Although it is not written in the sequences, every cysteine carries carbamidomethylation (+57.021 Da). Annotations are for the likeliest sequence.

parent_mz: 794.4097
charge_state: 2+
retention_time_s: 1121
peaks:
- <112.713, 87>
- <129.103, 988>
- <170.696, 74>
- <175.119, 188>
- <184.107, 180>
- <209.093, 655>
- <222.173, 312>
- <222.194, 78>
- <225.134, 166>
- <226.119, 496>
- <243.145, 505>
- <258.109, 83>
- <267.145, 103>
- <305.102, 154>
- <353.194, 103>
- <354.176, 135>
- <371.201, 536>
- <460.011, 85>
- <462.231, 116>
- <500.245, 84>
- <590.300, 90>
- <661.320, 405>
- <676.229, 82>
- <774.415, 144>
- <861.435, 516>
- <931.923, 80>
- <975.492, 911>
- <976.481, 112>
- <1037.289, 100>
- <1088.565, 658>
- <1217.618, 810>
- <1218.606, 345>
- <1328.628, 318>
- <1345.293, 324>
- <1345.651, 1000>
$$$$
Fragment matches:
* 175.119 = y1+ +R
* 462.231 = y4+ +SAE
* 590.300 = y5+ +Q
* 661.320 = y6+ +A
* 774.415 = y7+ +L
* 861.435 = y8+ +S
* 975.492 = y9+ +N
* 1088.565 = y10+ +L
* 1217.618 = y11+ +E
* 1345.651 = y12+ +Q
* 243.145 = b2+ +NK
* 371.201 = b3+ +Q
* 500.245 = b4+ +E
* 1328.628 = y12-NH3+
* 225.134 = b2-H2O+
* 226.119 = b2-NH3+
* 353.194 = b3-H2O+
* 354.176 = b3-NH3+
* 258.109 = internal QE
Candidate sequences: {"NKQELNSLAQSAER": 0.99}
Intensity explained: 66% | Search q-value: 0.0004 | Source protein: Uncharacterized protein (SMACR_09109, A0A8S8ZIB2) | Protein's organism: Sordaria macrospora | Observed mass: 1586.805 Da

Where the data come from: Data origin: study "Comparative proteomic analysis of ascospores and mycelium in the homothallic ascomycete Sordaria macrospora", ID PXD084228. In terms of species, the sample is from Sordaria macrospora. Recorded for this sample: genotype: wild type; medium: SWG medium. Enzymatic digestion was performed using trypsin. Data were collected with HCD fragmentation on Q Exactive HF.